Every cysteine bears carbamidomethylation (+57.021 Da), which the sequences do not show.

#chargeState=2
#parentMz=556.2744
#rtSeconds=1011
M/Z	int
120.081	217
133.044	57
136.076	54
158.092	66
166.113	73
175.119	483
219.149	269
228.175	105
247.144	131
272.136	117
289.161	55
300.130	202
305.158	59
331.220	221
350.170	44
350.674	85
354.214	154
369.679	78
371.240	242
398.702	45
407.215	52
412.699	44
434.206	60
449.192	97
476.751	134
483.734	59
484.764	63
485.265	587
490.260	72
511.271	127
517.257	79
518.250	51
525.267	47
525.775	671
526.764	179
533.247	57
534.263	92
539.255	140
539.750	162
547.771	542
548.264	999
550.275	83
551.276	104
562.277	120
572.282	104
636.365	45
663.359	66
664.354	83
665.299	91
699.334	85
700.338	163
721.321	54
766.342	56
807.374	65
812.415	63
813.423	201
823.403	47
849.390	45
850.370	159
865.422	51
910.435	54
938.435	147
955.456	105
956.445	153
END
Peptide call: [Formyl]-DRLHLCNR - likely, 70%
Neutral mass: 1110.534 Da
Fragment matches:
imm(C(cam))	133.044
y1-NH3+	158.092
y1+	175.119
a2+	272.136
y2+	289.161
b2+	300.130
y5++	350.170
y3+	449.192
y7++	484.764
b4-NH3+	533.247
b4+	550.275
y4+	562.277
b5+	663.359
y5+	699.334
y6+	812.415

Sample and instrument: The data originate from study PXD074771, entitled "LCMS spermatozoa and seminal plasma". The sample material stems from Equus caballus. Sample details: material: seminal plasma. enzyme=trypsin. Instrument: Q Exactive HF (fragmentation by HCD).